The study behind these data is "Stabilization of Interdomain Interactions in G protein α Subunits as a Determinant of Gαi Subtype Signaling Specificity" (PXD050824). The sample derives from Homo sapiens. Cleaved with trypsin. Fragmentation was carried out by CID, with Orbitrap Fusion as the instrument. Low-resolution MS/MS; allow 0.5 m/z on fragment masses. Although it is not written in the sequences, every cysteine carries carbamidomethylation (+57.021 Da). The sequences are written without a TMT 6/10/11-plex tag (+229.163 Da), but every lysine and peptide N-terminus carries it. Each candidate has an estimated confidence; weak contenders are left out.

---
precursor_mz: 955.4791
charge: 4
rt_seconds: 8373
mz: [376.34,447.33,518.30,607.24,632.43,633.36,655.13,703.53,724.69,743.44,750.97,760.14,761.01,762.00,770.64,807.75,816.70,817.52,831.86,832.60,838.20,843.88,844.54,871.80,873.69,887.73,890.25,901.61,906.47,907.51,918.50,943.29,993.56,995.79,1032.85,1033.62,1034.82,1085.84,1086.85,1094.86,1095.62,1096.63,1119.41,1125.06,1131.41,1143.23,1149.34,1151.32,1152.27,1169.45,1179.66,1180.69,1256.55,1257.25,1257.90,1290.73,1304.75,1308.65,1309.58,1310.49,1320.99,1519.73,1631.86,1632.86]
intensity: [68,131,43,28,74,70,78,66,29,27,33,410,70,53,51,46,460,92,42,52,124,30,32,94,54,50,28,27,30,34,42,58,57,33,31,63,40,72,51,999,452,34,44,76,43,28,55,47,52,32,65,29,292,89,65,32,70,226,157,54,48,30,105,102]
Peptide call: QFQGTDSGEEPLLPTSESFGGNVFFSAQNAAK (0.99)
Mods: only the fixed ones; Formula: C164[13C]8H258N40[15N]2O56; Calculated mass: 3817.8841 Da; Cleavages seen: 12 of 31; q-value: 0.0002; Protein's organism: Homo sapiens; Measured neutral mass: 3817.887 Da; Residues whose order the peaks leave open: Q1-D6, G8-E9, P11-L12, P14-F19, G20-F25, S26-Q28
Labelled peaks: 376.34 = y(1)+, 447.33 = y(2)+, 518.30 = y(3)+, 632.43 = y(4)+, 918.50 = y(7)+, 770.64 = y(13)++, 1094.86 = y(19)++, 1151.32 = y(20)++, 1256.55 = y(22)++, 906.47 = b(6)+, 993.56 = b(7)+, 1179.66 = b(9)+, 1308.65 = b(10)+, 760.14 = b(12)++, 1631.86 = b(13)+, 816.70 = b(13)++, 743.44 = y(5)-NH3+, 901.61 = y(7)-NH3+, 1180.69 = b(9)+ isotope, 1309.58 = b(10)+ isotope, 1632.86 = b(13)+ isotope